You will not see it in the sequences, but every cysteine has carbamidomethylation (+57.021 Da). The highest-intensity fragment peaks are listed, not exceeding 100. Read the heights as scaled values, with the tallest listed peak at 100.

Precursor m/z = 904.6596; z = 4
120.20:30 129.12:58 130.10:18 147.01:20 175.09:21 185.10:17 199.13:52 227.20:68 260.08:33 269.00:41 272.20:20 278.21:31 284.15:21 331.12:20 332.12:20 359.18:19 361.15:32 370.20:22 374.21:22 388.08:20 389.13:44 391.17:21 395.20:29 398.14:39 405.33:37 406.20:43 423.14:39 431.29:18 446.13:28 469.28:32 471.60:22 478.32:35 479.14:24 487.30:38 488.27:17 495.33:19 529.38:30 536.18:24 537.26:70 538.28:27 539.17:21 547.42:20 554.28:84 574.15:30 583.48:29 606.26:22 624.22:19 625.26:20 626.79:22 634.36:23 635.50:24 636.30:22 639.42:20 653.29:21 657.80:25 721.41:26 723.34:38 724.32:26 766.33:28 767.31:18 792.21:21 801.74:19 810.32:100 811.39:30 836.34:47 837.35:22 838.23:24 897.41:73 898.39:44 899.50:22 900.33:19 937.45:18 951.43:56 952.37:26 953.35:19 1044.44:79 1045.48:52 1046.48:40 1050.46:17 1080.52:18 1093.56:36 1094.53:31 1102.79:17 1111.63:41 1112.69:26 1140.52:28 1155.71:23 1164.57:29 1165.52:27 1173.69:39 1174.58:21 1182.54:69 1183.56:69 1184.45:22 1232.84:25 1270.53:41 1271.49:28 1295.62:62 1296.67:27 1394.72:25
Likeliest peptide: KSDGVFSDTSSAIVPSTHMPDANPEFSSGEMQMK picked at isotope +1, 0.80; or KSDGVFSDTSSAIVPSTHMPDAN(+0.98)PEFSSGEMQMK, 0.10
The extra dalton could be deamidation or an isotope peak.
Peak labels (top candidate):
mz,ion
147.01,y1
278.21,y2
406.20,y3
537.26,y4
723.34,y6
810.32,y7
897.41,y8
1044.44,y9
1270.53,y11
331.12,b3
487.30,b5
634.36,b6
721.41,b7
361.15,b7++
836.34,b8
937.45,b9
1182.54,b12
1295.62,b13
1394.72,b14
1080.52,b21++
129.12,y1-H2O
260.08,y2-H2O
199.13,b2-NH3
370.20,b4-H2O
469.28,b9++ or b5-H2O
120.20,imm. F
538.28,y4 isotope
811.39,y7 isotope
837.35,b8 isotope
898.39,y8 isotope
1045.48,y9 isotope
1271.49,y11 isotope
1296.67,b13 isotope

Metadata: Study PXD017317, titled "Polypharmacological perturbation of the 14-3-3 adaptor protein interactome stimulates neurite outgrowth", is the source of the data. The specimen is from Rattus norvegicus. The study asks how semisynthetic fusicoccin-A derivatives, which promote neurite outgrowth, change the 14-3-3 protein interactome in neurons. Lysates of cultured rat cortical neurons were pulled down with GST-14-3-3 epsilon (wild type or the K49E binding mutant) in the presence of fusicoccin-A, FC-NCPC or ethanol vehicle, and the bound proteins were identified by LC-MS/MS. Sample details: material: cortical neuron lysate; time: 7 days in vitro; extract: GST-14-3-3 epsilon pull-down. Proteolytic enzyme: trypsin. Data acquired on Orbitrap Fusion. Fragments were measured at unit resolution, so match them within 0.5 m/z.